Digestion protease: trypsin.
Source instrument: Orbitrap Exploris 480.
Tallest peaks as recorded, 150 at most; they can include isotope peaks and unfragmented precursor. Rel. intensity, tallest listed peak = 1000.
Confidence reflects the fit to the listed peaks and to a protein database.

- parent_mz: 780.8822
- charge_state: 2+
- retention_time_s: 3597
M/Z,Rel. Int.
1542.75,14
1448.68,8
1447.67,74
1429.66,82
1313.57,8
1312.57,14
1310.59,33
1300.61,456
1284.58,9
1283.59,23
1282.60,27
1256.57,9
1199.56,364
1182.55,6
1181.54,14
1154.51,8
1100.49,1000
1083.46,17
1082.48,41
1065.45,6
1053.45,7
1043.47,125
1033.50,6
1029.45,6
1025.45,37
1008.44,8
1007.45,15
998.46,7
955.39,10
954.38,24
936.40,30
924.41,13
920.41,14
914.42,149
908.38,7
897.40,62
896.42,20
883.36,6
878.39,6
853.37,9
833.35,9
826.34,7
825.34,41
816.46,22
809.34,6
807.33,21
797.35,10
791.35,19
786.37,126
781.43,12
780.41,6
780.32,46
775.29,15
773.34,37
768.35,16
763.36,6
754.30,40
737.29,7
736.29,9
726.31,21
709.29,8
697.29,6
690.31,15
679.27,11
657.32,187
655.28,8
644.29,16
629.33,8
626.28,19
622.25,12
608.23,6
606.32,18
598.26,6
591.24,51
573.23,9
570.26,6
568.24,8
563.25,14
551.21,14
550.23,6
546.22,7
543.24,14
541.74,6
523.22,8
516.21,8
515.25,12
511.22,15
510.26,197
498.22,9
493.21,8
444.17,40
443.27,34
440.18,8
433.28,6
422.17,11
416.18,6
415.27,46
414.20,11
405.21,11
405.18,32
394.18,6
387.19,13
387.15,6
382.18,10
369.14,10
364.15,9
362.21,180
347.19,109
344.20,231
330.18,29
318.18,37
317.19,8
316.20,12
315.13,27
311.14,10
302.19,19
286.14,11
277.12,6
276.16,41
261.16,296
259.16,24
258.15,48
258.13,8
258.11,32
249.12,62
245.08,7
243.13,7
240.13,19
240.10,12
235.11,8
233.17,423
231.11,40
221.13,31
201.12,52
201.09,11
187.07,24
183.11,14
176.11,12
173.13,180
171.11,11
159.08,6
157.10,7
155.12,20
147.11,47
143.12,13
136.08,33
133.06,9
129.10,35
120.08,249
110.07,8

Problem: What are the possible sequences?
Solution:
  IFTVGEQEFYAEK: high, 99%

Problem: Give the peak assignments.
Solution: 1100.49 y9, 1300.61 y11, 233.17 a2, 1199.56 y10, 261.16 b2, 120.08 imm. F, 344.20 b3-H2O, 510.26 y4, 657.32 y5, 173.13 internal TV-CO, 362.21 b3, 914.42 y7, 786.37 y6, 1043.47 y8, 347.19 y3, 1429.66 y12-H2O, 1447.67 y12, 897.40 y7-NH3, 249.12 internal FT, 201.12 internal TV, 258.15 y2-H2O, 147.11 y1, 1082.48 y9-H2O, 276.16 y2, 444.17 internal GEQE, 231.11 internal FT-H2O, 1025.45 y8-H2O, 129.10 y1-H2O, 443.27 b4-H2O, 136.08 imm. Y, 405.18 internal QEF, 258.11 internal EQ, 221.13 internal FT-CO, 1282.60 y11-H2O, 315.13 internal GEQ, 187.07 internal GE, 896.42 y7-H2O, 1083.46 y9-NH3, 511.22 internal EFYA, 1181.54 y10-H2O, 183.11 internal TV-H2O, 387.19 internal TVGE, 240.10 internal EQ-H2O, 286.14 internal VGE, 414.20 internal VGEQ, 201.09 internal AE, 422.17 internal EFY-H2O, 405.21 internal FTVG, 382.18 internal FYA, 311.14 internal FY, 369.14 internal EQE-H2O, 364.15 internal YAE, 1448.68 y12 iso1, 235.11 internal YA, 568.24 internal QEFY, 629.33 b6-H2O, 440.18 internal EFY, 157.10 internal VG, 159.08 internal GE-CO, 1182.55 y10-H2O iso1, 387.15 internal EQE, 541.74 y9-H2O++, 277.12 internal EF, 1033.50 b9-H2O

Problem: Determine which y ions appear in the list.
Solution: y1, y2, y3, y4, y5, y6, y7, y8, y9, y10, y11 and y12.

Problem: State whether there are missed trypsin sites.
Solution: No missed cleavages.